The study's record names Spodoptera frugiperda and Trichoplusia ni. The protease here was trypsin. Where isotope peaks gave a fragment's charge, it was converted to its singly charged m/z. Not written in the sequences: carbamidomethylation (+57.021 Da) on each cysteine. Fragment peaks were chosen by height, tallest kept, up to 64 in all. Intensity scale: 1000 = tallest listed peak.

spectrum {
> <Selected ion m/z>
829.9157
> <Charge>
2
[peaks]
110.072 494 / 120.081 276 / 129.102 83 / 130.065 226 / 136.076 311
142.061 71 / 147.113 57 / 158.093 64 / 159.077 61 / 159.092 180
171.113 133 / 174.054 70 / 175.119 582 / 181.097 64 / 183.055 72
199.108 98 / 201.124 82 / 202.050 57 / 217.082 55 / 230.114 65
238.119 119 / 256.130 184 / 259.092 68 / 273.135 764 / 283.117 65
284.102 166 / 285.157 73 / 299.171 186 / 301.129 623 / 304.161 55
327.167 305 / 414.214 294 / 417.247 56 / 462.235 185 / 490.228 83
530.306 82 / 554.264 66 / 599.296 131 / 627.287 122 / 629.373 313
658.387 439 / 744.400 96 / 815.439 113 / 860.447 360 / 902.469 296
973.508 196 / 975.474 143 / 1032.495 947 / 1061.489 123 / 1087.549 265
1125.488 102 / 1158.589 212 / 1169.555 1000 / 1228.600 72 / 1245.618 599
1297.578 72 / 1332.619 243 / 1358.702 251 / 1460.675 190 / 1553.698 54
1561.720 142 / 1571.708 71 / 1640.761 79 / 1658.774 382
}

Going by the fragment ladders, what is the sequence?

The precursor's neutral mass is 1657.817 Da, given m/z 829.9157 and charge 2+.

y ladder, starting at 19.018 for water plus a proton, read from the C-terminus:
y1 175.119: +156.101 = R
y? 530.306: +355.187 = residues not identified by this step
y? 629.373: +99.067 = V
y? 744.400: +115.027 = D
y? 815.439: +71.039 = A
y? 902.469: +87.030 = S
y? 973.508: +71.039 = A
y? 1087.549: +114.041 = N
y? 1158.589: +71.040 = A
y? 1245.618: +87.029 = S
y? 1358.702: +113.084 = L/I
Delta mass, final y ion to intact peptide (MH+): 300.12 = possibly H + Y, or N + W (order not shown)

b fragments, read from the N-terminus, starting with one proton (1.007):
b2 301.129: +300.122 = possibly H + Y, or N + W (order not shown)
b3 414.214: +113.085 = L/I

The steps fix {300.122}LSANASADV{355.187}R, where a mass stands for residues that they leave open. Mass does not tell L from I, so L stands for either.

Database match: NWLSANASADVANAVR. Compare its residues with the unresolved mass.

300.122: NW, 300.122 by calculation
355.187: ANAV, 355.186 by calculation
The whole peptide comes to 1657.817 Da, against 1657.817 measured.

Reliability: firm, 99%
Matched peaks:
m/z 158.093: y1-NH3
m/z 159.092: Imm-W
m/z 175.119: y1
m/z 230.114: int. ASA
m/z 273.135: a2
m/z 283.117: b2-H2O
m/z 284.102: b2-NH3
m/z 285.157: int. VAN
m/z 301.129: b2
m/z 414.214: b3
m/z 530.306: y5
m/z 629.373: y6
m/z 744.400: y7
m/z 815.439: y8
m/z 902.469: y9
m/z 973.508: y10
m/z 1087.549: y11
m/z 1158.589: y12
m/z 1228.600: y13-NH3
m/z 1245.618: y13
m/z 1297.578: b13-NH3
m/z 1358.702: y14